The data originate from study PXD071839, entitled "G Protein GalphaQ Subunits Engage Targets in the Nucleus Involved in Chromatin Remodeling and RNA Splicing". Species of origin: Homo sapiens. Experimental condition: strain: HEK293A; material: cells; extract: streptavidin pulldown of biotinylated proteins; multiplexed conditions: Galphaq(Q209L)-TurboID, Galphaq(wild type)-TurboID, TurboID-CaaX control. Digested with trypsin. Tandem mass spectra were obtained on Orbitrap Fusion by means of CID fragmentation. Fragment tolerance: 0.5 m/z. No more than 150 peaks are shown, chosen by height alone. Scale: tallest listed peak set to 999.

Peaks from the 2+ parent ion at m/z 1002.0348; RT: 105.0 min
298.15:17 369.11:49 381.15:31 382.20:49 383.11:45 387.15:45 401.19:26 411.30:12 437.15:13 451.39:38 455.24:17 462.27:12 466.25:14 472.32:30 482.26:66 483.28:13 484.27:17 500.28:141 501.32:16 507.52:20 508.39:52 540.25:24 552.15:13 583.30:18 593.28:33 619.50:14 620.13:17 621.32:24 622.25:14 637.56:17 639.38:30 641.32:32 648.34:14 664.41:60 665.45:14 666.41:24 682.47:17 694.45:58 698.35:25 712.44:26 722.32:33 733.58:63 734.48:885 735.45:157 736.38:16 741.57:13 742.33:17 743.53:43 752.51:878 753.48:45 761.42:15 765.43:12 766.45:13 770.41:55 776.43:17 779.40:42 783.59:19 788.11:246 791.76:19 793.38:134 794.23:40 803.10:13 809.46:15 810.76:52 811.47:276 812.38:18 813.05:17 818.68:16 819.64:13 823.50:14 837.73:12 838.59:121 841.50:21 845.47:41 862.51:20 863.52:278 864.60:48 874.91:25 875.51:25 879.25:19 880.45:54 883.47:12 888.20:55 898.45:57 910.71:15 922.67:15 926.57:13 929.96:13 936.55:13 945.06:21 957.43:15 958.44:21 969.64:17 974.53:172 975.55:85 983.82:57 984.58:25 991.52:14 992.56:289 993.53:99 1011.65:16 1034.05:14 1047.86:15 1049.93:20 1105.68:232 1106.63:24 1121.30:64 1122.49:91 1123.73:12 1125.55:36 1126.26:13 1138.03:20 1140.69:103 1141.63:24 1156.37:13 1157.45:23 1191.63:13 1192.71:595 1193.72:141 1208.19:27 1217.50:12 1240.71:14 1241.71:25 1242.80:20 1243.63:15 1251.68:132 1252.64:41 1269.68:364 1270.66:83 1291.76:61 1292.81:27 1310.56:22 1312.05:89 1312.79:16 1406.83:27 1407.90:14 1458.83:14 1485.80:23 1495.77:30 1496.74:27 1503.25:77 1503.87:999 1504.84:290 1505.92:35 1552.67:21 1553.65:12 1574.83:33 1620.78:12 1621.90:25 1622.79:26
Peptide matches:
- IDVTAPDVSIEEPEGK[TMTpro] (prob. 99%)
Modifications: a TMTpro tag on K16
Molecular formula: C81[13C]7H144N18[15N]2O32
Monoisotopic mass: 2002.0431 Da
Precursor error: +6.0 ppm
Intensity explained: 75%
Order not fixed by the main ion series: I1-V3, P13-E14
Peak labels:
401.19	a4
451.39	y1
472.32	a5
482.26	b5-H2O
483.28	b5-H2O M+1
500.28	b5
501.32	b5 M+1
508.39	y2
694.45	b7-H2O
712.44	b7
734.48	y4
735.45	y4 M+1
752.51	y11++
788.11	y12++
793.38	b8-H2O
794.23	b8-H2O M+1
811.47	b8
812.38	b8 M+1
838.59	y13++
845.47	y5-H2O
863.52	y5
864.60	y5 M+1
880.45	b9-H2O
898.45	b9
974.53	y6-H2O
992.56	y6
1105.68	y7
1106.63	y7 M+1
1122.49	b11-H2O
1140.69	b11
1141.63	b11 M+1
1192.71	y8
1193.72	y8 M+1
1241.71	a12
1251.68	b12-H2O
1252.64	b12-H2O M+1
1269.68	b12
1270.66	b12 M+1
1291.76	y9
1292.81	y9 M+1
1406.83	y10
1407.90	y10 M+1
1485.80	y11-H2O
1495.77	b14
1496.74	b14 M+1
1503.87	y11
1504.84	y11 M+1
1552.67	b15
1553.65	b15 M+1
1574.83	y12